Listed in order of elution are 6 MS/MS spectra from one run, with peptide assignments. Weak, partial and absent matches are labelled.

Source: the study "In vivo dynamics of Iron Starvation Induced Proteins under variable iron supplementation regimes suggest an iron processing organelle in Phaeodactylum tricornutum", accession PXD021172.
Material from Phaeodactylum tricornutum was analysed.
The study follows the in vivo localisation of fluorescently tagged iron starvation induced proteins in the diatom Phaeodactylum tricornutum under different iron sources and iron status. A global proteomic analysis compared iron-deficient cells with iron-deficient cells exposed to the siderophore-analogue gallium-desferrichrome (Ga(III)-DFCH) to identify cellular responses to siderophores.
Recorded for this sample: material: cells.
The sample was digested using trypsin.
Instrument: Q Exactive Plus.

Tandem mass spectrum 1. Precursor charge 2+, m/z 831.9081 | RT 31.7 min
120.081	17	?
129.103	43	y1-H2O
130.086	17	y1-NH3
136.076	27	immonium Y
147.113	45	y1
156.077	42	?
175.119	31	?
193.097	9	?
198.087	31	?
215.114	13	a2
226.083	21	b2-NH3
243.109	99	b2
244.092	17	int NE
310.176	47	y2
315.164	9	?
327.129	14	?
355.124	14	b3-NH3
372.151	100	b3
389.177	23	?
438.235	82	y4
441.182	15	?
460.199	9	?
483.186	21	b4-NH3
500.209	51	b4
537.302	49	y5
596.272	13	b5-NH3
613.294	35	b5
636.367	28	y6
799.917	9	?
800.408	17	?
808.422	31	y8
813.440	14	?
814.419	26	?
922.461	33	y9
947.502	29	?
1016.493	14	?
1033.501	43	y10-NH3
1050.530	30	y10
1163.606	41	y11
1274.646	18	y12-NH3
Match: [Carbamidomethyl]-ANEQLQNGDVVGAYK, 0.55 / anything else, 0.45

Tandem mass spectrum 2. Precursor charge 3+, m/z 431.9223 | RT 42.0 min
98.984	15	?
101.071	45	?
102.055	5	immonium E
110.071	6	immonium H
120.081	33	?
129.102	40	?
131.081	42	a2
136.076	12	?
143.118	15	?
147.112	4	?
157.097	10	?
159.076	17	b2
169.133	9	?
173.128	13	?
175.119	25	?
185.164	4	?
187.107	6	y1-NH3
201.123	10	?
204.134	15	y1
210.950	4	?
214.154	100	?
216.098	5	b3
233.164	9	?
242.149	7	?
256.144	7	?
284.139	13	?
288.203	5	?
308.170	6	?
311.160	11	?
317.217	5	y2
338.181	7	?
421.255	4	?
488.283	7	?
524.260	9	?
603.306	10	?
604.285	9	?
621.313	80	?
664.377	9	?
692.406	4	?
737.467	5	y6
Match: SAGVELGHILLK[Carbamidomethyl], 0.20 / SAGVELGH[Carbamidomethyl]ILLK, 0.15 / anything else, 0.65
The site of the modification is ambiguous.

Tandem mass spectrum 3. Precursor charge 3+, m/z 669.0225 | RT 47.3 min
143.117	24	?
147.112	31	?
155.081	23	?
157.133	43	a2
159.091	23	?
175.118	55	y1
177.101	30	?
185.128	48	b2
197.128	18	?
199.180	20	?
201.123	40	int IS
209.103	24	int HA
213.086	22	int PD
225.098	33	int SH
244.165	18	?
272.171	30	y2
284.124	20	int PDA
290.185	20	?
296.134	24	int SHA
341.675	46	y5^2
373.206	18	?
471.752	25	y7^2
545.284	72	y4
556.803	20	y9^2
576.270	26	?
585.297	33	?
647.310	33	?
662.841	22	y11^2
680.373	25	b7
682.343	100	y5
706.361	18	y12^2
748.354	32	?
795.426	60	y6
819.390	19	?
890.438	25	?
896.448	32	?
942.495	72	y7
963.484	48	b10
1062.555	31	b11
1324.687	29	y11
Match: ALISHASPDAVFLHC[Carbamidomethyl]LPR as its M+1 isotope, 0.99

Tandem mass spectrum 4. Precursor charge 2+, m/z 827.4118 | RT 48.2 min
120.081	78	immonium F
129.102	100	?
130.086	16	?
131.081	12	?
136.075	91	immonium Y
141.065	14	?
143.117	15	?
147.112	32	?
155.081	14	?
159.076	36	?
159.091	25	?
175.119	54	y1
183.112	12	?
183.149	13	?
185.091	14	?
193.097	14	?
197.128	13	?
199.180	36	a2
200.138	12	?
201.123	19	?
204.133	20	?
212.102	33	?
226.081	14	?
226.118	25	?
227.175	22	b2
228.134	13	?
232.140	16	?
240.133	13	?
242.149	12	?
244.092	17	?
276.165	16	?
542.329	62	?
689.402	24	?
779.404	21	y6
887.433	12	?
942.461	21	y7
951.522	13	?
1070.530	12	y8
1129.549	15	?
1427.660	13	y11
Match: LLENNQYSFVVD[Carbamidomethyl]R, 0.35 / anything else, 0.65

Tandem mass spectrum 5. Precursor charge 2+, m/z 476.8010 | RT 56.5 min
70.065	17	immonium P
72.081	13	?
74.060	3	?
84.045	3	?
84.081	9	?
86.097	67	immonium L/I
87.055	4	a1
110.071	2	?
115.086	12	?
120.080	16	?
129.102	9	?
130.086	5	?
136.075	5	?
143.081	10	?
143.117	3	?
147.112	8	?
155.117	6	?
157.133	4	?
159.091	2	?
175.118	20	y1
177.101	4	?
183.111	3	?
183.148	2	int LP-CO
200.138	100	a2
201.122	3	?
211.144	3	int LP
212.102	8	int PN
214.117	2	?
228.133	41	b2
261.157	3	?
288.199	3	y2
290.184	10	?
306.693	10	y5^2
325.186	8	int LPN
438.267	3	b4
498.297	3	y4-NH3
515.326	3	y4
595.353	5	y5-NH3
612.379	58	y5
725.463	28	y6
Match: [Carbamidomethyl]-GLLPNILR, 0.70 / anything else, 0.30

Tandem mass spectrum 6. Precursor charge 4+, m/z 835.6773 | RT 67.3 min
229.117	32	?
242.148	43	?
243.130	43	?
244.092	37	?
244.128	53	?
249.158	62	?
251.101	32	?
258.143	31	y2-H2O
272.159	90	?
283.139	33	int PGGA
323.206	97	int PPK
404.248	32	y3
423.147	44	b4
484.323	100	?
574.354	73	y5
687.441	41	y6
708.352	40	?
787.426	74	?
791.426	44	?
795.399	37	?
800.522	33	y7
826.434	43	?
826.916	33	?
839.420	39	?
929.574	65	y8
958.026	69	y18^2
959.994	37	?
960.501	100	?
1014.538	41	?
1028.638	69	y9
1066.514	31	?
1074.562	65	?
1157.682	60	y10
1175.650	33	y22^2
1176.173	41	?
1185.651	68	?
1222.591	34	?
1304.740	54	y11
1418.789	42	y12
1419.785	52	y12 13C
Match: SDYGYGDSGSPPKIPGGATLNFEVELLGLKEK as its M+1 isotope, 0.90